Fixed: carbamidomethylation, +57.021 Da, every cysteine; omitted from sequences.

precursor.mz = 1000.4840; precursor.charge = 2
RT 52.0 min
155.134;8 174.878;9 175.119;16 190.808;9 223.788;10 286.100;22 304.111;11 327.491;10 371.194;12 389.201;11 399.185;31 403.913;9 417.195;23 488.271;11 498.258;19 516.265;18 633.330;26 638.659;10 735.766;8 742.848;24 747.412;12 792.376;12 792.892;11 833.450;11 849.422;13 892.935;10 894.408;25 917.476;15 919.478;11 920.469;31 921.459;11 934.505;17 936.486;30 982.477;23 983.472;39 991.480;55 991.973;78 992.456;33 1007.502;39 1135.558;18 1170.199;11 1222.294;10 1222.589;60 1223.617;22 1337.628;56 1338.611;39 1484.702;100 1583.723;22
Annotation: 175.119 -> y(1) +R | 633.330 -> y(5) | 833.450 -> y(7) +SI | 920.469 -> y(8) +S | 1007.502 -> y(9) +S | 1135.558 -> y(10) +Q | 1222.589 -> y(11) +S | 1337.628 -> y(12) +D | 1484.702 -> y(13) +F | 742.848 -> y(13)²⁺ | 792.376 -> y(14)²⁺ +V | 304.111 -> b(3) +ESS | 417.195 -> b(4) +L | 516.265 -> b(5) +V | 286.100 -> b(3)-H2O | 399.185 -> b(4)-H2O | 498.258 -> b(5)-H2O | 389.201 -> a(4) | 488.271 -> a(5) | 991.480 -> p-H2O²⁺ | 991.973 -> p-NH3²⁺
Proposed sequence: ESSLVFDSQSSSISNKER 0.99
Modifications: none
Formula: C82H134N24O34
Mass error: +2.0 ppm
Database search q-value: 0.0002
Source protein: Aminopeptidase N (Anpep, P97449)
Location: 363-380

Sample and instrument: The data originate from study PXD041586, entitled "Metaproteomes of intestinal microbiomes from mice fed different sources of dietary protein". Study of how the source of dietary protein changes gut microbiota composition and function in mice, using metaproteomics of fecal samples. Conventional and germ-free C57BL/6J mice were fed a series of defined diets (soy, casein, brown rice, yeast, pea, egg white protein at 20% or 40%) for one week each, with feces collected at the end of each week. The protease used was trypsin. For these measurements the instrument was Q Exactive HF and fragmentation was done by HCD.